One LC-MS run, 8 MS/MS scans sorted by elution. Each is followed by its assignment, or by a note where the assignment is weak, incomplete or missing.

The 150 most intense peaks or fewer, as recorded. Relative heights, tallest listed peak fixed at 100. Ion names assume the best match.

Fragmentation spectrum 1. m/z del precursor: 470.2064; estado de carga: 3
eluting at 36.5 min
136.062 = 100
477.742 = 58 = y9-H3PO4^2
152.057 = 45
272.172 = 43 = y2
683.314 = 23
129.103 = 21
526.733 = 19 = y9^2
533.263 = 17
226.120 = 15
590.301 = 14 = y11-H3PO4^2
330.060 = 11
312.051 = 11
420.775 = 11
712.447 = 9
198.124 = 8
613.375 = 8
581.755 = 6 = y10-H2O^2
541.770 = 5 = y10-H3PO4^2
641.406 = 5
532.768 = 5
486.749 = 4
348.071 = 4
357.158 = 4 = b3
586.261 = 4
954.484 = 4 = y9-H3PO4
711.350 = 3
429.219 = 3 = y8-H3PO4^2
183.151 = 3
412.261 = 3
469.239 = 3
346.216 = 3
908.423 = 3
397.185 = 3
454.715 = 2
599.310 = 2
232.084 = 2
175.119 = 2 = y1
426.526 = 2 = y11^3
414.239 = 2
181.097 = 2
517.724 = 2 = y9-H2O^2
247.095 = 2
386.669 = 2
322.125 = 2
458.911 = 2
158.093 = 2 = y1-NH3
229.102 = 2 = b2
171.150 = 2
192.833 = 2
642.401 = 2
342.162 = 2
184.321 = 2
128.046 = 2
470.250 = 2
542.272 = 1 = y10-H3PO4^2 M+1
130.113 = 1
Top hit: MPQPSSGRES[Phospho]PR
Probability correct: 80%
Lower-ranked matches: MPQPS[Phospho]SGRESPR (10%)
Source protein: NADH dehydrogenase [ubiquinone] flavoprotein 3, mitochondrial (NDUFV3, P56181)
Measured neutral mass: 1407.597 Da

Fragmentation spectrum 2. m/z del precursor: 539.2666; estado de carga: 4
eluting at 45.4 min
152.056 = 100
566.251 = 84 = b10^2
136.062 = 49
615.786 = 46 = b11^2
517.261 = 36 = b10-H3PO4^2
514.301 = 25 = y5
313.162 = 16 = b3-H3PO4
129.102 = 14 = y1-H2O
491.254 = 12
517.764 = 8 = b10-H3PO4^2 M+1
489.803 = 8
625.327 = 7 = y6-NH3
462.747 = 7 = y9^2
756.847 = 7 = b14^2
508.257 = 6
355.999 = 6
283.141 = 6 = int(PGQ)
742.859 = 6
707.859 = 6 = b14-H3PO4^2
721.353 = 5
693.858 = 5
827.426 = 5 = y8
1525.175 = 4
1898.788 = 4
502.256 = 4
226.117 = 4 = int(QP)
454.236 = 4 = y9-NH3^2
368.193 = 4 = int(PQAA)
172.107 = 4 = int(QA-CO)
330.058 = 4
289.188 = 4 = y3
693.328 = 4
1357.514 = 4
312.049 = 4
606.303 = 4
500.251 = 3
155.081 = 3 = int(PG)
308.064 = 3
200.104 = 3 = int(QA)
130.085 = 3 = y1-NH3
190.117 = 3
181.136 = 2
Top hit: RSS[Phospho]PSARPPDVPGQQPQAAK
Probability correct: 65%
Lower-ranked matches: RS[Phospho]SPSARPPDVPGQQPQAAK (20%); RSSPS[Phospho]ARPPDVPGQQPQAAK (5%)
Source protein: E3 ubiquitin-protein ligase ZFP91 (ZFP91, Q96JP5)
Measured neutral mass: 2153.037 Da

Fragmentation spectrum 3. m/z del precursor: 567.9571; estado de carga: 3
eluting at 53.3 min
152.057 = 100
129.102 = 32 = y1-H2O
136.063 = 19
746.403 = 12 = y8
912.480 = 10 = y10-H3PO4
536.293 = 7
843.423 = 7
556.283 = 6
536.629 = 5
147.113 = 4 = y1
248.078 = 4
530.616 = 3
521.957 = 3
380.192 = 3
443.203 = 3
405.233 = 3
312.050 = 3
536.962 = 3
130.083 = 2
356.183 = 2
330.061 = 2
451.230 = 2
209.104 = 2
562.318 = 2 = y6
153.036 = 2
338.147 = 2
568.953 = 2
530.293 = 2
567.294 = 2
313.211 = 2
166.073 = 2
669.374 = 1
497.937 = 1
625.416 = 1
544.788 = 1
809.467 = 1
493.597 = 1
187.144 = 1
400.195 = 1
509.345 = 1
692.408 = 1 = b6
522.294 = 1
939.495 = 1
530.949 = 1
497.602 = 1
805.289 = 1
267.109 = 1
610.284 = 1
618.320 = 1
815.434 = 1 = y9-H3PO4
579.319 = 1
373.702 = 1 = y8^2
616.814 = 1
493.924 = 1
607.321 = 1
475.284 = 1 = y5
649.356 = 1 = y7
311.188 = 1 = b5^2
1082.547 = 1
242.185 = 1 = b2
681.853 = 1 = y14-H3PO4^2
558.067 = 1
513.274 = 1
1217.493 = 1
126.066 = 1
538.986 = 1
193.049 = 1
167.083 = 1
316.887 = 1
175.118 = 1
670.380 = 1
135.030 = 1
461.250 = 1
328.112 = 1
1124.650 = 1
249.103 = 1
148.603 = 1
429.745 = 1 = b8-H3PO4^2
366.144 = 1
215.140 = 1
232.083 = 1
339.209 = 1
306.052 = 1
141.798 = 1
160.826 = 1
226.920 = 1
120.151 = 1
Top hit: IKIEHAPS[Phospho]PSSGGTLK
Probability correct: 90%
Formula: C71H121N20O26P
Backbone bonds with an ion: 8 of 15
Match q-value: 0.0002
Source protein: Cyclin-dependent kinase 13 (CDK13, Q14004)
Measured neutral mass: 1700.849 Da

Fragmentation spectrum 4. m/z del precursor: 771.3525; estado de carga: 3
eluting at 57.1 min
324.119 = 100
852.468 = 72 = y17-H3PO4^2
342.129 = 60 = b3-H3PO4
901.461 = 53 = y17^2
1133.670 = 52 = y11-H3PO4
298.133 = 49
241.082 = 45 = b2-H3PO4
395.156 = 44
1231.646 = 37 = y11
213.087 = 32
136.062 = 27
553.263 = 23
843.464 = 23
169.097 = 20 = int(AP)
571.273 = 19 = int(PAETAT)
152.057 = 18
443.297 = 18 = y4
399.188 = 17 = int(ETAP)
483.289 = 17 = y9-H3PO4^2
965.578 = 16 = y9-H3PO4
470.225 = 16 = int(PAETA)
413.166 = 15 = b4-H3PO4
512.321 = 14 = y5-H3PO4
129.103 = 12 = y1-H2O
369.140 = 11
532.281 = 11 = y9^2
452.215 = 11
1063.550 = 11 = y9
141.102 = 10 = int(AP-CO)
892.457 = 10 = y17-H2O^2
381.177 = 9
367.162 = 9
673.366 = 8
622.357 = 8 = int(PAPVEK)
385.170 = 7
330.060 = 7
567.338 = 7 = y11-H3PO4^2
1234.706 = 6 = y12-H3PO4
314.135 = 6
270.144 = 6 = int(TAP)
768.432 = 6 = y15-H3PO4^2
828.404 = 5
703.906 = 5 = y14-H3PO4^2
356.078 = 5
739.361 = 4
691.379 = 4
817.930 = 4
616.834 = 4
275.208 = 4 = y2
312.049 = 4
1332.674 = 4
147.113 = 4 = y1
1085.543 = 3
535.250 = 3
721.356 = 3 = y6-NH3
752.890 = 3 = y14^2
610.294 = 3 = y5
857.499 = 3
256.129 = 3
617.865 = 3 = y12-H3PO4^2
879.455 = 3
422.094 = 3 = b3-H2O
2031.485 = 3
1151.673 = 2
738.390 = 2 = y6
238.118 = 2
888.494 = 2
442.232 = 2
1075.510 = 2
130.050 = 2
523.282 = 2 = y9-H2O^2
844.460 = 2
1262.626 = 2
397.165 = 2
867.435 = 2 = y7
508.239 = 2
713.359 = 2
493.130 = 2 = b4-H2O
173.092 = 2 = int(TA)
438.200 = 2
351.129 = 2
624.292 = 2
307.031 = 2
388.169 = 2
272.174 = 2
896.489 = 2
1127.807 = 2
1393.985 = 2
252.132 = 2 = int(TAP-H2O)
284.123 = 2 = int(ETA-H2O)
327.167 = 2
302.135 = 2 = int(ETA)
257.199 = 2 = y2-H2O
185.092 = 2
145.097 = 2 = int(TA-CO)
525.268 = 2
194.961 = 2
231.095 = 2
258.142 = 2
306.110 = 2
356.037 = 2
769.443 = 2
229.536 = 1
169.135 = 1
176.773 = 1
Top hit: [Acetyl]-S[Phospho]ETAPAETATPAPVEKS[Phospho]PAKK
Probability correct: 90%
Lower-ranked matches: [Acetyl]-SET[Phospho]APAETATPAPVEKS[Phospho]PAKK (10%)
Formula: C93H156N24O40P2
Backbone bonds with an ion: 10 of 20
Source protein: Histone H1.5 (H1-5, P16401)
Measured neutral mass: 2311.036 Da

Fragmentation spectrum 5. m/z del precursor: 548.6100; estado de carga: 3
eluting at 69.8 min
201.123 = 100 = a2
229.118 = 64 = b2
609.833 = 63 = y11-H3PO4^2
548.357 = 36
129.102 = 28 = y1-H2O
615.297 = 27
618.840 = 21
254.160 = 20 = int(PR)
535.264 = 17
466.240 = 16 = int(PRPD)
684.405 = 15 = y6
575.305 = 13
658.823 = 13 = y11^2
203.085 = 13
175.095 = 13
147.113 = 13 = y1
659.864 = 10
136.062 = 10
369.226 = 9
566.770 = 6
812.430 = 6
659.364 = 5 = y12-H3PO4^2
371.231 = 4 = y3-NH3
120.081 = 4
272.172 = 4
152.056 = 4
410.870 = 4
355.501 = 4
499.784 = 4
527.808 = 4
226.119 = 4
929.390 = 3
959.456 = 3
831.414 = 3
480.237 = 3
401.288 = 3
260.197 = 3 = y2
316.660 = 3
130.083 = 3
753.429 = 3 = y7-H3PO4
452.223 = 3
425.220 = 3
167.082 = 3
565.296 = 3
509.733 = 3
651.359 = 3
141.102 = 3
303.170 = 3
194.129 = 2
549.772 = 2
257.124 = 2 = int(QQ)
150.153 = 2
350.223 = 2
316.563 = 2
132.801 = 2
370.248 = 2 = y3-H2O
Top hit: DLVPRPDS[Phospho]PAQQLK
Probability correct: 90%
Formula: C68H115N20O25P
Backbone bonds with an ion: 5 of 13
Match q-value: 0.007
Source protein: Iroquois-class homeodomain protein IRX-1 (IRX1, P78414)
Measured neutral mass: 1642.808 Da

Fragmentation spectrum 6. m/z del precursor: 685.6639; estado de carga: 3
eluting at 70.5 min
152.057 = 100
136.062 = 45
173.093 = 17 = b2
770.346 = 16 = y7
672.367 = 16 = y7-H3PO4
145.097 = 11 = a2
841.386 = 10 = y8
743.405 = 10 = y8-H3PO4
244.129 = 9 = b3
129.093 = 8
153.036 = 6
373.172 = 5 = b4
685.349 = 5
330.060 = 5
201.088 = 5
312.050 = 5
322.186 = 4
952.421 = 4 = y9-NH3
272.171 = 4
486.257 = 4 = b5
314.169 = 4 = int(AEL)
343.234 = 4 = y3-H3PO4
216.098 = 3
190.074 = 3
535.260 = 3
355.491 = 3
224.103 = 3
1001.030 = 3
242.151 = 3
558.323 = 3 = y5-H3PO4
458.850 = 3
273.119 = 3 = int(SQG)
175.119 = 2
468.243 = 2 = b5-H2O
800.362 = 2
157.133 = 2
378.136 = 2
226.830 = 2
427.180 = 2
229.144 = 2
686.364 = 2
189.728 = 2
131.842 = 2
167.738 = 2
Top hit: TAAELLQSQGSQAGGSQT[Phospho]LK
Probability correct: 60%
Lower-ranked matches: TAAELLQSQGSQAGGS[Phospho]QTLK (25%)
Source protein: Septin-6 (SEPTIN6, Q14141)
Measured neutral mass: 2053.970 Da

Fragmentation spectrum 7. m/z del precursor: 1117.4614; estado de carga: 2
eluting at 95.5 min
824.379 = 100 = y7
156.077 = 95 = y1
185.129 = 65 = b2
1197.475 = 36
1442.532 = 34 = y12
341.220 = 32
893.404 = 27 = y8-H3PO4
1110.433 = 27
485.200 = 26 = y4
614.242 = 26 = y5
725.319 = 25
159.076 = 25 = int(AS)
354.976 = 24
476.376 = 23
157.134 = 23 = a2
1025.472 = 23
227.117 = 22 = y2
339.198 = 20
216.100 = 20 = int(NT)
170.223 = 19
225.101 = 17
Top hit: ALASNTSFFSGC[Carbamidomethyl]S[Phospho]PIEEEAH
Probability correct: 95%
Formula: C92H137N24O37PS
Backbone bonds with an ion: 7 of 19
Measured neutral mass: 2232.908 Da

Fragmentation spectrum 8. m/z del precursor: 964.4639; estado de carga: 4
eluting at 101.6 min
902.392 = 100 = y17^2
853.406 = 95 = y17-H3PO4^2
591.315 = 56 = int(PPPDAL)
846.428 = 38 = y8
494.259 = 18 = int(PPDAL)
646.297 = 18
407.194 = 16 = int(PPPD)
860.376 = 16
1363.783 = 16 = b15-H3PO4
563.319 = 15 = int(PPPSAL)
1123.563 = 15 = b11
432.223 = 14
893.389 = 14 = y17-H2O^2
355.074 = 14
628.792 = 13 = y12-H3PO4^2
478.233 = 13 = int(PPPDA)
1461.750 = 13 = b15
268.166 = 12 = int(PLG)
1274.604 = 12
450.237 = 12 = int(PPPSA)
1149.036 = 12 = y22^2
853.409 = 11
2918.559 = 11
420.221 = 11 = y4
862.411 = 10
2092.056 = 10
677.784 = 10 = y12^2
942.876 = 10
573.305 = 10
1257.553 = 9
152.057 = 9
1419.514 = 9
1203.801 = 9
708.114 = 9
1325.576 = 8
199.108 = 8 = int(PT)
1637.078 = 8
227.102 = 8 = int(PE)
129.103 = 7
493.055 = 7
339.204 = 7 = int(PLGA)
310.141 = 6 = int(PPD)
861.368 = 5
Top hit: KPPGT[Phospho]PPPSALPLGAPPPDALPPGPTPEDS[Phospho]PSLETGSR
Probability correct: 40%
Lower-ranked matches: KPPGTPPPS[Phospho]ALPLGAPPPDALPPGPTPEDS[Phospho]PSLETGSR (15%)
Measured neutral mass: 3853.826 Da

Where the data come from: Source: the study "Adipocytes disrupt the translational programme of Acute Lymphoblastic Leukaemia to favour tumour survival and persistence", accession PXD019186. Sampled organism(s): Homo sapiens. The study asks how bone marrow adipocytes change the signalling of acute lymphoblastic leukaemia cells. Nalm-6 cells were co-cultured with 3T3-L1 adipocytes or pre-adipocytes for 24 or 72 h, then profiled by label-free phosphoproteomics. There were two biological replicates per condition, each injected twice. The sample: strain: Nalm-6; material: leukaemia cells isolated from co-culture; health: acute lymphoblastic leukaemia; medium: RPMI 1640 with 10% FBS; extract: phosphopeptides (TiO2 enrichment). Proteolytic enzyme: trypsin. Instrument: Q Exactive.